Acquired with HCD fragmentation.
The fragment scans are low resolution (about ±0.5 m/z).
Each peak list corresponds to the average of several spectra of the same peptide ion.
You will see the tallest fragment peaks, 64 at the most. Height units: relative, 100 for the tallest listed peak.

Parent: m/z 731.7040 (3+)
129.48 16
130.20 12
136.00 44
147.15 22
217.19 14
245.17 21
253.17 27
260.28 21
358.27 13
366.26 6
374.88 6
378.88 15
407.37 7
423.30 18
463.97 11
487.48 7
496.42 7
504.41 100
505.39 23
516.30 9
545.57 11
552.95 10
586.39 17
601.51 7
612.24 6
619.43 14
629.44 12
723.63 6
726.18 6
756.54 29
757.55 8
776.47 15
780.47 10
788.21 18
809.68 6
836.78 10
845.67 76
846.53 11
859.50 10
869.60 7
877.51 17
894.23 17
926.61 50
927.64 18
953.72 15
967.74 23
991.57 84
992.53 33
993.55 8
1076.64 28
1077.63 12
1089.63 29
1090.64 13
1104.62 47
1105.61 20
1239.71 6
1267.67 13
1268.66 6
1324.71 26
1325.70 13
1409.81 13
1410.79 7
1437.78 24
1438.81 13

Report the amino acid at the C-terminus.
Lysine, i.e. K.

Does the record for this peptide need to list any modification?
None.

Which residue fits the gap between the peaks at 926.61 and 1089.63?
A difference of 163.02 is observed; it matches tyrosine (Y), residue mass 163.06.

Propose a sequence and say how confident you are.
{"DEDRIFTNLYGLHDPFLK": "99%"}

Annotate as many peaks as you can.
130.20 (y1-NH3), 136.00 (immonium Y), 147.15 (y1), 217.19 (a2), 245.17 (b2), 260.28 (y2), 378.88 (y6++), 407.37 (y3), 463.97 (y8++), 496.42 (b8++), 504.41 (y4), 505.39 (y4 isotope), 516.30 (b4), 545.57 (y9++), 552.95 (b9++), 619.43 (y5), 629.44 (b5), 756.54 (y6), 757.55 (y6 isotope), 776.47 (b6), 788.21 (b13++), 845.67 (b14++), 859.50 (b7-H2O), 869.60 (y7), 877.51 (b7), 894.23 (b15++), 926.61 (y8), 927.64 (y8 isotope), 967.74 (b16++), 991.57 (b8), 992.53 (b8 isotope), 1089.63 (y9), 1090.64 (y9 isotope), 1104.62 (b9), 1105.61 (b9 isotope), 1239.71 (a10), 1267.67 (b10), 1268.66 (b10 isotope), 1324.71 (b11), 1325.70 (b11 isotope), 1437.78 (b12), 1438.81 (b12 isotope)

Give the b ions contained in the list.
b2, b4, b5, b6, b7, b8, b9, b10, b11, b12, b13, b14, b15 and b16.

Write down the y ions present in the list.
y1, y2, y3, y4, y5, y6, y7, y8 and y9.

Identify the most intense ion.
Identity of m/z 504.41: y4 - the last 4 residues (PFLK), charge 1+.

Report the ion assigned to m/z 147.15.
m/z 147.15 is y1: the last residue (K), charge 1+.